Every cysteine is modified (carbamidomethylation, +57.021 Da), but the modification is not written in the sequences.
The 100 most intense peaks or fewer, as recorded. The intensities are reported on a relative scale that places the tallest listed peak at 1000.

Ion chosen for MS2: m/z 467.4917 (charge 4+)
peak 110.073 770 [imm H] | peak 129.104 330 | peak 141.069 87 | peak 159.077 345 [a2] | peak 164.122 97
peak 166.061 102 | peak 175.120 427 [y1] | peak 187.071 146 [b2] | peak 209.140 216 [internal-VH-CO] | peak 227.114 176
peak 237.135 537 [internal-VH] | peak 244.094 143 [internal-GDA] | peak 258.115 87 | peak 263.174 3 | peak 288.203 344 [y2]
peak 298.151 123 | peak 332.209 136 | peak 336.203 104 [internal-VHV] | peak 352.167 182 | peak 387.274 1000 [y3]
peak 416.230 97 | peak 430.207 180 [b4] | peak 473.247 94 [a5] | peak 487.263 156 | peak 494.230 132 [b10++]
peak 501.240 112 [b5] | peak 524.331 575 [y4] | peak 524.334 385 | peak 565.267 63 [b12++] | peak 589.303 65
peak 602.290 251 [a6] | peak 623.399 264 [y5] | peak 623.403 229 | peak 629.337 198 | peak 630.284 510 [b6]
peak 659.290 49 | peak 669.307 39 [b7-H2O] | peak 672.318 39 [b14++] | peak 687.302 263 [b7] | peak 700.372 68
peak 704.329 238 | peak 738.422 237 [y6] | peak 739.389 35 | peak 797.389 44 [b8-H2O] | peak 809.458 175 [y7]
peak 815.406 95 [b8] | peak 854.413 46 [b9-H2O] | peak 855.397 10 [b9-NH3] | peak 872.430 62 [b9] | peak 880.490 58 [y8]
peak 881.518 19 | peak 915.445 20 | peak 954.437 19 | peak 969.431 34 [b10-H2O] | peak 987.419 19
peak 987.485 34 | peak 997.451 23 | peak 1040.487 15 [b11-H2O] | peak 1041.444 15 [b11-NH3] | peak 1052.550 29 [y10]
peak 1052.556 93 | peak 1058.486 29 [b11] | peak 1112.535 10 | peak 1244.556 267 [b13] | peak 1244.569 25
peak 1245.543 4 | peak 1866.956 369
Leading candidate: DASRAEGKGDAADVHVLR - almost certain
Elemental formula: C76H127N27O28
Mass error: +1.8 ppm
Matched intensity: 69%
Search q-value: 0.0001

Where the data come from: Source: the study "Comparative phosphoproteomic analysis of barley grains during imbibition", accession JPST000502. Conditions of this sample: organism: Hordeum vulgare; strain: Golden Promise; material: embryo; extract: phosphopeptide enrichment (HAMMOC, titania). The peptides come from proteins digested with trypsin. MS/MS acquired on TripleTOF 5600.